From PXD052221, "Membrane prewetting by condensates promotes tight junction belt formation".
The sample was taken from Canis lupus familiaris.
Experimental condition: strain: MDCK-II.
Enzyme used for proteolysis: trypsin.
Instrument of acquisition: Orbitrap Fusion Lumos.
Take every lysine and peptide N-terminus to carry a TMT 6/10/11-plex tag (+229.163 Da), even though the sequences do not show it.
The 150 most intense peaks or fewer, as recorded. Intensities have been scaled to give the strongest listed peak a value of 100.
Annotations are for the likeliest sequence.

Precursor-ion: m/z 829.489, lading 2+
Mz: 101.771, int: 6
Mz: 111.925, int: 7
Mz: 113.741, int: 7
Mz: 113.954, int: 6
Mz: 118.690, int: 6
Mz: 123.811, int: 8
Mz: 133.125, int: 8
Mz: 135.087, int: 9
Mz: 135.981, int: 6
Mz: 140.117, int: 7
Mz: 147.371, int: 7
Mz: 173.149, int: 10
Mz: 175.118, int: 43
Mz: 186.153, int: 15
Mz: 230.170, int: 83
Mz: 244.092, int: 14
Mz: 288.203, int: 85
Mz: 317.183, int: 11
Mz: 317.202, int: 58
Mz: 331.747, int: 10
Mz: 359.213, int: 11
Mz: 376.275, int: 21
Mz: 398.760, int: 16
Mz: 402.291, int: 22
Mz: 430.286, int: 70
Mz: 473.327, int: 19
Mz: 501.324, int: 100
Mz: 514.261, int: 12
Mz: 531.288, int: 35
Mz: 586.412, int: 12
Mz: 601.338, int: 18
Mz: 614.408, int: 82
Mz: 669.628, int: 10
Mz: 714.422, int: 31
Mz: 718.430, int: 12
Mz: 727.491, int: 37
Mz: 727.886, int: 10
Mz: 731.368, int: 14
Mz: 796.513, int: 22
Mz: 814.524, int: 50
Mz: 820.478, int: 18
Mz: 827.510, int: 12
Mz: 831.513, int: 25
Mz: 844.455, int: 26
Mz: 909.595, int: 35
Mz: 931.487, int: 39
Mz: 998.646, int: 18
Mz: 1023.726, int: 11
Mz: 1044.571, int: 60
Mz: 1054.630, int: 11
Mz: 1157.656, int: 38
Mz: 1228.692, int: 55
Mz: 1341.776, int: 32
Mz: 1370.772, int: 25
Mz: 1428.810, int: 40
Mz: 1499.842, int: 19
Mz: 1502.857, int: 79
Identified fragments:
175.118	y1
230.170	cleaved tag
244.092	internal-EN
288.203	y2
317.202	b1
402.291	a2
430.286	b2
473.327	a3
501.324	b3
514.261	y4-NH3
531.288	y4
586.412	a4
614.408	b4
727.491	b5
731.368	y6
796.513	b6-H2O
814.524	b6
820.478	precursor-H2O++
844.455	y7
909.595	b7-H2O
931.487	y8
998.646	b8
1044.571	y9
1157.656	y10
1228.692	y11
1341.776	y12
1370.772	b11
Best match: SLAILSLAENEIR
Chance of being right: 99%
Matched intensity: 71%
Cleavages seen: 11 of 12
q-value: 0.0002
Measured neutral mass: 1656.963 Da